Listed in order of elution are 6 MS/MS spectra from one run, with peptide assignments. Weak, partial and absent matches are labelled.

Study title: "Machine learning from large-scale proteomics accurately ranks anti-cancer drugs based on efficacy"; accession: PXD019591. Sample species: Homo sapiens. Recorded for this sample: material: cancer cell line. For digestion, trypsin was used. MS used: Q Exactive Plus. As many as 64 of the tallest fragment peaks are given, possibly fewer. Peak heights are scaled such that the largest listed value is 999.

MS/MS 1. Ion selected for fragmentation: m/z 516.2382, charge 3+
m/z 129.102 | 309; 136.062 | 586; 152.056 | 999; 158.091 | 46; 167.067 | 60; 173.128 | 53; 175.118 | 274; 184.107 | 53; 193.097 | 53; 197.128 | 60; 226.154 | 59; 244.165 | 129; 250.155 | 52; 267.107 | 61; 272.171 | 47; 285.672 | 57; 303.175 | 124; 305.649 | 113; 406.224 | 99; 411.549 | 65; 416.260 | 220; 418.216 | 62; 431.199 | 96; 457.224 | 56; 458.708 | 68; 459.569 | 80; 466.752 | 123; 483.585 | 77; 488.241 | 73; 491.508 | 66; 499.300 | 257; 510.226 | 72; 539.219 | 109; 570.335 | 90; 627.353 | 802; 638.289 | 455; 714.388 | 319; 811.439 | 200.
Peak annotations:
ion	m/z
y1	175.12
y2	303.18
y3	416.26
b5	510.23
b6	638.29
y1-NH3	158.09
y4-H3PO4	499.30
y4-H3PO4^2	250.16
y5-H3PO4	570.34
y5-H3PO4^2	285.67
y6-H3PO4	627.35
y7-H3PO4	714.39
y8-H3PO4	811.44
y8-H3PO4^2	406.22
b9-H2O^2	431.20
a2	129.10
prec-H3PO4^3	483.59
int(HE)	267.11
First choice: VGSHEQPSGAT(ph)LQR
Confidence in the match: 99%
Next best: n/a
Error: -0.6 ppm

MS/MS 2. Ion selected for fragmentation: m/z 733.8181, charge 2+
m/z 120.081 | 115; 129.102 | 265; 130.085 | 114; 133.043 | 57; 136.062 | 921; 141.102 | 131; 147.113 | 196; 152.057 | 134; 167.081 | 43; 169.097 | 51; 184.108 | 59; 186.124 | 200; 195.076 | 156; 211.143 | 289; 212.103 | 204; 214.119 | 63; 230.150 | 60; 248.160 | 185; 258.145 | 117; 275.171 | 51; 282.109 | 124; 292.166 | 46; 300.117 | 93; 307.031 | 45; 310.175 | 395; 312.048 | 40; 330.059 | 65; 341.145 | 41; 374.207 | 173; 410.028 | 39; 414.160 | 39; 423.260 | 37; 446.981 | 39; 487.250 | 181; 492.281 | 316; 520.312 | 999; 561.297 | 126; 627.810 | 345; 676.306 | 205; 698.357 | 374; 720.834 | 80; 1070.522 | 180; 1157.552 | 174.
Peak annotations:
ion	m/z
y1	147.11
y2	248.16
y4	492.28
b2	212.10
b4	414.16
y1-H2O	129.10
y1-NH3	130.09
y2-H2O	230.15
y5-H3PO4	561.30
y6-H3PO4	698.36
y10-H3PO4	1070.52
y11-H3PO4	1157.55
y12-H3PO4^2	627.81
b2-NH3	195.08
b3-NH3	282.11
a2	184.11
int(SAV)	258.15
int(PSD)	300.12
Imm-F	120.08
First choice: NPSDSAVHS(ph)PFTK
Confidence in the match: 99%
Next best: n/a
Error: -1.5 ppm

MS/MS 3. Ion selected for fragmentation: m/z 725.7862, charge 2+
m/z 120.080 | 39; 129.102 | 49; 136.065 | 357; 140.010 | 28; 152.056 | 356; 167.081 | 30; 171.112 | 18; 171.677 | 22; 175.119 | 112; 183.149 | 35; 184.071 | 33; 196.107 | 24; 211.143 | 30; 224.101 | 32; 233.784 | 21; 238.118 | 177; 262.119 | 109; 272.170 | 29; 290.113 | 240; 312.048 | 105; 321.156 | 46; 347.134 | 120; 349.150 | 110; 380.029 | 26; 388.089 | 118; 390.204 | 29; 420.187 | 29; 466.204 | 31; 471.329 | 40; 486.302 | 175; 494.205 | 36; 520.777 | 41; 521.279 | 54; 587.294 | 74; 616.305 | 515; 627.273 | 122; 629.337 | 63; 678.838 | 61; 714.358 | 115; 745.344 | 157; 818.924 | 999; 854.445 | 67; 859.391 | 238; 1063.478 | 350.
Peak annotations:
ion	m/z
y1	175.12
y3	390.20
y5	616.31
y6	745.34
y7	859.39
y9	1063.48
b3	388.09
b3-H3PO4	290.11
b4-H3PO4	347.13
b5-H3PO4	494.21
a1	140.01
Imm-F	120.08
First choice: S(ph)GYGFNEPEQSR
Confidence in the match: 99%
Next best: n/a
Error: +1.1 ppm
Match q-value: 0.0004

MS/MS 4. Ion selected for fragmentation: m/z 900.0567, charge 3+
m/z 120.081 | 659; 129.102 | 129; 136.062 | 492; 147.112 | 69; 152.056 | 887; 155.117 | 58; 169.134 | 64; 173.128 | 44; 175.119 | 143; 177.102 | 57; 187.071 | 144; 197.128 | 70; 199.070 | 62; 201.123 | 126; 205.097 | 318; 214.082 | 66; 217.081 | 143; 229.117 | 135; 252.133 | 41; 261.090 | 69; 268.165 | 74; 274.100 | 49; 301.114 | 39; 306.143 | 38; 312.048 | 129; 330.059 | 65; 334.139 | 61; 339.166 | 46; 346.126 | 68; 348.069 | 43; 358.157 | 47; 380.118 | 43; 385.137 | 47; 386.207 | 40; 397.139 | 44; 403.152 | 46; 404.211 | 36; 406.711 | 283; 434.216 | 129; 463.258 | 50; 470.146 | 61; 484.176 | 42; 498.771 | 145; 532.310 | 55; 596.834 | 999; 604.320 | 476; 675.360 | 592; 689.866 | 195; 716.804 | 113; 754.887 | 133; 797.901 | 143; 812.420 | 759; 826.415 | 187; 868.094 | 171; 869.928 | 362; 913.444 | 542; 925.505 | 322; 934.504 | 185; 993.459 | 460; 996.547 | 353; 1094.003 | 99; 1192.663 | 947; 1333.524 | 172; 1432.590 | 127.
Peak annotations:
ion	m/z
y1	175.12
y3	434.22
y5	604.32
y6	675.36
y7	812.42
y7^2	406.71
y8	925.51
y8^2	463.26
y9	996.55
y9^2	498.77
y11	1192.66
y11^2	596.83
y13^2	689.87
y15^2	797.90
y16^2	826.42
y17^2	869.93
y18^2	913.44
y19^2	993.46
y21^2	1094.00
b2	201.12
a2	173.13
int(PV-CO)	169.13
int(EG)	187.07
int(PV)	197.13
int(SE-H2O)	199.07
int(SE)	217.08
int(PVA)	268.17
First choice: LSS(ph)SGSNC(cam)SSGSEGEPVALHAGIC(cam)VR
Confidence in the match: 50%
Next best: LSSS(ph)GSNC(cam)SSGSEGEPVALHAGIC(cam)VR (35%); LSSSGS(ph)NC(cam)SSGSEGEPVALHAGIC(cam)VR (5%)
Too few site-determining ions to place the modification firmly.

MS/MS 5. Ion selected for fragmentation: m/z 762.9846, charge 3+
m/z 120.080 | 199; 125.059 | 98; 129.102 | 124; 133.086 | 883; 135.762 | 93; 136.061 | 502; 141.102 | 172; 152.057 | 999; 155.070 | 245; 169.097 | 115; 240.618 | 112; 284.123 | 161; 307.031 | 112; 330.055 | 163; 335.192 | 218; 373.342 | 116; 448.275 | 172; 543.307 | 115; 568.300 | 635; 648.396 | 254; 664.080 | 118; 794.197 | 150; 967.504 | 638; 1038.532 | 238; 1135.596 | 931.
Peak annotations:
ion	m/z
y3	335.19
y4	448.28
y6	648.40
y9	967.50
y11	1135.60
y11^2	568.30
y1-H2O	129.10
int(PA-CO)	141.10
int(PA)	169.10
int(PAD)	284.12
Imm-F	120.08
First choice: AAS(ph)ADS(ph)TTEGTPADGFTVLSTK
Confidence in the match: 20%
Next best: AASADS(ph)TT(ph)EGTPADGFTVLSTK (10%); AAS(ph)ADST(ph)TEGTPADGFTVLSTK (10%); AASADS(ph)T(ph)TEGTPADGFTVLSTK (10%)
Too few site-determining ions to place the modification firmly.

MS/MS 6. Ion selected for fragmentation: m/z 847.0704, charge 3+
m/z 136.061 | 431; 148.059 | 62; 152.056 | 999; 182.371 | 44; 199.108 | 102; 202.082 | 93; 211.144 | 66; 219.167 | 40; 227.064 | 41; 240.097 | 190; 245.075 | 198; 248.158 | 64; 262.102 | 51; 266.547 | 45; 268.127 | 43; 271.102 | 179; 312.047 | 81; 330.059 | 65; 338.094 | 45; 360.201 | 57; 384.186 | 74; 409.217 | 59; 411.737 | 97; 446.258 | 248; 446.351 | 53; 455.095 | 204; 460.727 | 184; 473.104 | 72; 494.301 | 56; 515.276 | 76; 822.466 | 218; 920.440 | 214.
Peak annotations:
ion	m/z
y2	248.16
y4	446.26
y8	920.44
y8^2	460.73
b2	199.11
y5-H3PO4	515.28
y8-H3PO4	822.47
y8-H3PO4^2	411.74
b3-H3PO4	268.13
First choice: TPS(ph)PLVLEGTIEQSSPPLS(ph)PTTK
Confidence in the match: 45%
Next best: TPSPLVLEGTIEQSS(ph)PPLS(ph)PTTK (25%); TPSPLVLEGTIEQS(ph)SPPLS(ph)PTTK (10%); T(ph)PSPLVLEGTIEQSSPPLS(ph)PTTK (5%)
Too few site-determining ions to place the modification firmly.